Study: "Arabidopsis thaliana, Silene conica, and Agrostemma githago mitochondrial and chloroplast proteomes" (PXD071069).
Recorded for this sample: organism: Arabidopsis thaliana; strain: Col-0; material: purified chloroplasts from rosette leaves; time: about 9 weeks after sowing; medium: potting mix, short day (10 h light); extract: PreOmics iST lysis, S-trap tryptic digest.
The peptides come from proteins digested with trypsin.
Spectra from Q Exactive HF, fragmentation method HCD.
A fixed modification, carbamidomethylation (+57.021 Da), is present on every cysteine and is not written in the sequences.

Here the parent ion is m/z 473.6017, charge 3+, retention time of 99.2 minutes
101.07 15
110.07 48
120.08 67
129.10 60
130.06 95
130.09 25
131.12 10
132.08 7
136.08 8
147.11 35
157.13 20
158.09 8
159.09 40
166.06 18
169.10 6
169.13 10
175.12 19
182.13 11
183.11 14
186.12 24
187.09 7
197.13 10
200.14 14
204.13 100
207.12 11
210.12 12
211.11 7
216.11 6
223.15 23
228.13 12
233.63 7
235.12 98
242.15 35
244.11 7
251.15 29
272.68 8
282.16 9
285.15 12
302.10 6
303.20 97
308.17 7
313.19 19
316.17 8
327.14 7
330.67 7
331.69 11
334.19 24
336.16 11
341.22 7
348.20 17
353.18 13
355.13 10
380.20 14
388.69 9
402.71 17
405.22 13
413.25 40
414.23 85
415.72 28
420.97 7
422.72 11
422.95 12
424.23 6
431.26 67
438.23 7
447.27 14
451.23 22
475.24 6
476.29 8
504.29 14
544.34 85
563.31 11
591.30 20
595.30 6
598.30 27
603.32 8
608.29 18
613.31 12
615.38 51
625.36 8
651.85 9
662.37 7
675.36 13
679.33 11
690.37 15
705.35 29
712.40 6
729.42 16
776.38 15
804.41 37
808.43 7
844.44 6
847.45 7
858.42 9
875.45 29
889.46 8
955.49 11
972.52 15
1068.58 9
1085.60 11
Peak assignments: y1 +K 147.11; y2 +G 204.13; y3 +V 303.20; y4 +Q 431.26; y5 +L 544.34; y5^2 272.68; y6 +A 615.38; y7 +N 729.42; y9 +GW 972.52; y10 +I 1085.60; b2 +VP 197.13; b3 +H 334.19; b4 +I 447.27; b5 +G 504.29; b6 +W 690.37; b7 +N 804.41; b7^2 402.71; b8 +A 875.45; b8^2 438.23; y1-H2O 129.10; y1-NH3 130.09; y2-H2O 186.12; y4-H2O 413.25; y4-NH3 414.23; y7-NH3 712.40; y9-NH3 955.49; y10-NH3 1068.58; y11-NH3^2 603.32; y12-NH3^2 651.85; b3-H2O 316.17; b8-NH3 858.42; a2 169.13; a5 476.29; a6 662.37; a8 847.45; internal QV-CO 200.14; internal PH-CO 207.12; internal GW-CO 216.11; internal HI-CO 223.15; internal QV 228.13; internal PH 235.12; internal LQ 242.15; internal GW 244.11; internal HI 251.15; internal QVG 285.15; internal HIG 308.17; internal ALQ 313.19; internal LQV 341.22; internal PHI 348.20; internal PHIG 405.22; internal PHIGW 591.30; internal PHIGWN 705.35; imm. Q 101.07; imm. H 110.07; imm. W 159.09
Likeliest peptide: VPHIGWNALQVGK
Match confidence: very strong
PTMs: none | Intensity explained: 69% | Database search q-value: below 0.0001 | Neutral mass: 1417.783 Da
Further peaks fit a co-eluting peptide: VFAHSAPIFFER [z=3] - y1 175.12; y3 451.23; y4 598.30; b6 613.31; y6 808.43